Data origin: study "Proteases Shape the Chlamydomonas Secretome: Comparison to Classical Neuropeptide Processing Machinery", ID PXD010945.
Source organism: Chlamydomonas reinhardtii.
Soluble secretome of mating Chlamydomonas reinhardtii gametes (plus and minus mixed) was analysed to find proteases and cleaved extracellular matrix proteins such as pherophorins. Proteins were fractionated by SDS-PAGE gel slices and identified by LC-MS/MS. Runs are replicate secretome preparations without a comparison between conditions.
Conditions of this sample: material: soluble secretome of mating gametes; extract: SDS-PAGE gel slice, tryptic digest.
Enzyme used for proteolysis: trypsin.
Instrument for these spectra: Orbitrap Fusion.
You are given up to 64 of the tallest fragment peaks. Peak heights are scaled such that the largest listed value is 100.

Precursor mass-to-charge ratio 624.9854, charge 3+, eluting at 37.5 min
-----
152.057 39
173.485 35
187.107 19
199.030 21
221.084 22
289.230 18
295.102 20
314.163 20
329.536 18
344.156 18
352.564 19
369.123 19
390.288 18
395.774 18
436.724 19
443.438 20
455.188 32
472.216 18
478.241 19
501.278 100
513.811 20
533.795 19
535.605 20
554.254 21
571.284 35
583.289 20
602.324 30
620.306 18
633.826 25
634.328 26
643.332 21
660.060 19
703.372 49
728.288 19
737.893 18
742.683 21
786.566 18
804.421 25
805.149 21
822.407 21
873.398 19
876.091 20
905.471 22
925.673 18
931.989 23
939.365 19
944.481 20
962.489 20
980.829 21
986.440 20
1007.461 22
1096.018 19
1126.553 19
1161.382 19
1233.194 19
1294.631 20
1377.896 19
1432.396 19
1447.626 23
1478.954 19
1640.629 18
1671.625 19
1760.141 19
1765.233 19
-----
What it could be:
#1 QSQQVPATAGTTTTPATGR (99%)
Mods: none; Chemical formula: C76H129N25O30; Monoisotopic mass: 1871.9337 Da; Share of listed intensity explained: 28%; Bond coverage: 9 of 18; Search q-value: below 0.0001; Source protein: Uncharacterized protein (CHLRE_09g396438v5, A0A2K3DEL6); Location: 1512-1530; Residues the ladder does not order: Q1-Q3, P6-A9, P15-R19
What each peak is:
-----
152.057 39 ?
173.485 35 ?
187.107 19 ?
199.030 21 ?
221.084 22 ?
289.230 18 ?
295.102 20 ?
314.163 20 ?
329.536 18 ?
344.156 18 b3
352.564 19 ?
369.123 19 ?
390.288 18 ?
395.774 18 ?
436.724 19 ?
443.438 20 ?
455.188 32 b4-NH3
472.216 18 b4
478.241 19 ?
501.278 100 y5
513.811 20 ?
533.795 19 ?
535.605 20 ?
554.254 21 b5-NH3
571.284 35 b5
583.289 20 ?
602.324 30 y6
620.306 18 ?
633.826 25 ?
634.328 26 ?
643.332 21 ?
660.060 19 ?
703.372 49 y7
728.288 19 ?
737.893 18 ?
742.683 21 ?
786.566 18 ?
804.421 25 y8
805.149 21 ?
822.407 21 b8-H2O
873.398 19 ?
876.091 20 ?
905.471 22 y9
925.673 18 ?
931.989 23 ?
939.365 19 ?
944.481 20 y10-H2O
962.489 20 y10
980.829 21 ?
986.440 20 ?
1007.461 22 ?
1096.018 19 ?
1126.553 19 ?
1161.382 19 ?
1233.194 19 ?
1294.631 20 ?
1377.896 19 ?
1432.396 19 ?
1447.626 23 ?
1478.954 19 ?
1640.629 18 ?
1671.625 19 ?
1760.141 19 ?
1765.233 19 ?
-----